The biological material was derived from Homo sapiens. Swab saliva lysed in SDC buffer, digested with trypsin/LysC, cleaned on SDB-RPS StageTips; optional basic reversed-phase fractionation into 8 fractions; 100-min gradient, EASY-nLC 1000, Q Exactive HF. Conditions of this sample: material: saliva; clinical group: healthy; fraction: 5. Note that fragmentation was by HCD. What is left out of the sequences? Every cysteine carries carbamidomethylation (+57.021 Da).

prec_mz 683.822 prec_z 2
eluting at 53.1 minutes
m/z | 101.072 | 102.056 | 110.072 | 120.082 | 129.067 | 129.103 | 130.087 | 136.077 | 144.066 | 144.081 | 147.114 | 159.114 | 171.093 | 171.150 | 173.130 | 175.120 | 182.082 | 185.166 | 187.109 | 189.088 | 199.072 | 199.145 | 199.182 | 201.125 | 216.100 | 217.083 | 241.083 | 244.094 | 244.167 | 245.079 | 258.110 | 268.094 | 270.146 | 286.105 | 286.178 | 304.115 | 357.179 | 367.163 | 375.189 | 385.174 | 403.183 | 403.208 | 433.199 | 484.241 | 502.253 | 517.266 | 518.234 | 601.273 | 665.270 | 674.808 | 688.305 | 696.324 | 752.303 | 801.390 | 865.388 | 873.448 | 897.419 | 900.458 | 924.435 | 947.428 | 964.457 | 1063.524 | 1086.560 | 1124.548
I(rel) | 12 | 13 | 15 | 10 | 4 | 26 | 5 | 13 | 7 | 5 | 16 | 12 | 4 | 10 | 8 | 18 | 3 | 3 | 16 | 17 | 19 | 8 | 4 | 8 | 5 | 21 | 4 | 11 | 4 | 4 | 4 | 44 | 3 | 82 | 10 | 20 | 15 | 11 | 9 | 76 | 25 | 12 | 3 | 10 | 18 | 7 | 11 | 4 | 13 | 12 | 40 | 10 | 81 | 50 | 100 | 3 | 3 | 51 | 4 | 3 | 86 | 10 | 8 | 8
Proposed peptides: {"DTSVVLSM(+15.99)DNNR": "99%"}
Molecular formula: C53H91N17O23S; Calculated mass: 1365.6194 Da; Matched intensity: 76%; Bond coverage: 9 of 11
Matched peaks: 865.388 [y(7)], 964.457 [y(8)], 286.105 [b(3)-H2O], 752.303 [y(6)], 385.174 [b(4)-H2O], 900.458 [y(8)-CH4SO], 801.390 [y(7)-CH4SO], 688.305 [y(6)-CH4SO], 403.183 [b(4)], 217.083 [b(2)], 304.115 [b(3)], 199.072 [b(2)-H2O], 502.253 [b(5)], 175.120 [y(1)], 189.088 [a(2)], 187.109 [internal SV], 665.270 [y(5)], 403.208 [y(3)], 159.114 [internal SV-CO], 674.808 [precursor-H2O(2+)], 518.234 [y(4)], 484.241 [b(5)-H2O], 171.150 [internal VV-CO], 1063.524 [y(9)], 286.178 [internal SVV], 375.189 [a(4)], 199.145 [internal VV], 1086.560 [y(10)-CH4SO], 173.130 [internal LS-CO], 201.125 [internal LS], 601.273 [y(5)-CH4SO], 433.199 [y(7)(2+)], 947.428 [y(8)-NH3]